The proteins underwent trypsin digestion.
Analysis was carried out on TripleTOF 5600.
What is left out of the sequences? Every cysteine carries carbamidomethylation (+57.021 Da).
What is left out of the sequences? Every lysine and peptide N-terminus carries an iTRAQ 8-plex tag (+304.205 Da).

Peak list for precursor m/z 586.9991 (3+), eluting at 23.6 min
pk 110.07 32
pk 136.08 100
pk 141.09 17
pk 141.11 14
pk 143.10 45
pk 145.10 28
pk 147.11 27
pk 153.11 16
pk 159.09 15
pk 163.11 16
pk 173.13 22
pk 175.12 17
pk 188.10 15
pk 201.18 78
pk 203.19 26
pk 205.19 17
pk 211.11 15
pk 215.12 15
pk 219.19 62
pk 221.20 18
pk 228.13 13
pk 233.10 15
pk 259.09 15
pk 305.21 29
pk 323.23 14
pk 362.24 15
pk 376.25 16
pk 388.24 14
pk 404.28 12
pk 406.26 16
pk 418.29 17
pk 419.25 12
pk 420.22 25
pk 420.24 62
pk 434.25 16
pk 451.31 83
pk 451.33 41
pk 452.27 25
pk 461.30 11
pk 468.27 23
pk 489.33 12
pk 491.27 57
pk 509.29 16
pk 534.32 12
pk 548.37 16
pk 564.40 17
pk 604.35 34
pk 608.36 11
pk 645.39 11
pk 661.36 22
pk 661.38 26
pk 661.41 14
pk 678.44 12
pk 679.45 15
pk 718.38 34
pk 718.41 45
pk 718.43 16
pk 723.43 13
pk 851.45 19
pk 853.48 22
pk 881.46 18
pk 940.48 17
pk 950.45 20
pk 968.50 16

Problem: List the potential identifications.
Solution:
#1 DALGGYSINLK	high

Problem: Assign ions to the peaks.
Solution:
- 136.08: imm(Y)
- 451.31: y(1)
- 420.24: b(1)
- 491.27: b(2)
- 718.41: b(5)
- 604.35: b(3)
- 661.38: b(4)
- 881.46: b(6)
- 564.40: y(2)
- 968.50: b(7)
- 661.41: y(3)-NH3
- 228.13: internal-LGG
- 678.44: y(3)